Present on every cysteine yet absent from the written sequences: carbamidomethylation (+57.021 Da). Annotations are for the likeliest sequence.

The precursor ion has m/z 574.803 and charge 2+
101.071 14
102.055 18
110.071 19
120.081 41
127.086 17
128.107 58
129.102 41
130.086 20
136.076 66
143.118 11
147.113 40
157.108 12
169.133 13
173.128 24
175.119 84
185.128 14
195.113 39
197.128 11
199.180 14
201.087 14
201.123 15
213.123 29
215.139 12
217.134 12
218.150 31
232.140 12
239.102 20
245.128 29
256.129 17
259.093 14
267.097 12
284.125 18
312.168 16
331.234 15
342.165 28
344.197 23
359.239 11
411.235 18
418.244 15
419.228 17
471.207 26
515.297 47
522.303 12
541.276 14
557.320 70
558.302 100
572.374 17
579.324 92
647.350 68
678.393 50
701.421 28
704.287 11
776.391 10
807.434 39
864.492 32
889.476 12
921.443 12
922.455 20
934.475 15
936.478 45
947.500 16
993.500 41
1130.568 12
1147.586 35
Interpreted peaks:
175.12 y1 +R
359.24 y3 +AI
522.30 y4 +Y
579.32 y5 +G
678.39 y6 +V
807.43 y7 +E
936.48 y8 +E
993.50 y9 +G
213.12 b2 +[+42.0106]-LG
342.17 b3 +E
471.21 b4 +E
157.11 y1-H2O
195.11 b2-H2O
128.11 a1
185.13 a2
102.06 immonium E
136.08 immonium Y
Ranked matches:
- [+42.0106]-LGEEVGYAIR [very likely, 85%]
Chemical formula: C51H81N13O17 | Share of listed intensity explained: 38% | Backbone bonds with an ion: 8 of 9 | Neutral mass: 1147.591 Da | Stretches of unproven order: A8-I9

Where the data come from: Species of origin: Nicotiana benthamiana. Proteolysis was carried out with trypsin. These are deconvoluted peaks, so an ion of higher charge, the precursor included, can appear at its 1+ m/z.